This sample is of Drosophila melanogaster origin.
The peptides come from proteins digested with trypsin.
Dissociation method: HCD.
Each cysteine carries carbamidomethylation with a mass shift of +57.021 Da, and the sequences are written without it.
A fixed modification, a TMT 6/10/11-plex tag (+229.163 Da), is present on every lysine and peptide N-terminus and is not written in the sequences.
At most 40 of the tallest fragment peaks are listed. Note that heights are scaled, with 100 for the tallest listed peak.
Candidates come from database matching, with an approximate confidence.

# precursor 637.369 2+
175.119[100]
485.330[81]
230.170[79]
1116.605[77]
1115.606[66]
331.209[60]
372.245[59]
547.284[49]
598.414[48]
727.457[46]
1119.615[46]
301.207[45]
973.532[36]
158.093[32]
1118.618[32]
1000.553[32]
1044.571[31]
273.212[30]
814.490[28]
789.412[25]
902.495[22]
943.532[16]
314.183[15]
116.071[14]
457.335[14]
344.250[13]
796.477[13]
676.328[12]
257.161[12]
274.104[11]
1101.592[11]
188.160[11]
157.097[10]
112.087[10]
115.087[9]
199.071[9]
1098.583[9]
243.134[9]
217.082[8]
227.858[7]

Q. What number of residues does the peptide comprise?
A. 10 residues long.

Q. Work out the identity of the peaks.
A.
immonium R-NH3 112.09
internal GV 157.10
y1-NH3 158.09
y1 175.12
internal ES-H2O 199.07
internal ES 217.08
cleaved tag 230.17
internal LE 243.13
y2-NH3 257.16
a1 273.21
internal SEG 274.10
b1 301.21
y3-NH3 314.18
y3 331.21
a2 344.25
b2 372.25
a3 457.34
b3 485.33
y5 547.28
b4 598.41
y6 676.33
b5 727.46
y7 789.41
b6-H2O 796.48
b6 814.49
y8 902.50
b7 943.53
y9 973.53
b8 1000.55

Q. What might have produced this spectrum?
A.
- AAILESEGVR | very high, 99%

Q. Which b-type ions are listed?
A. b1, b2, b3, b4, b5, b6, b7 and b8.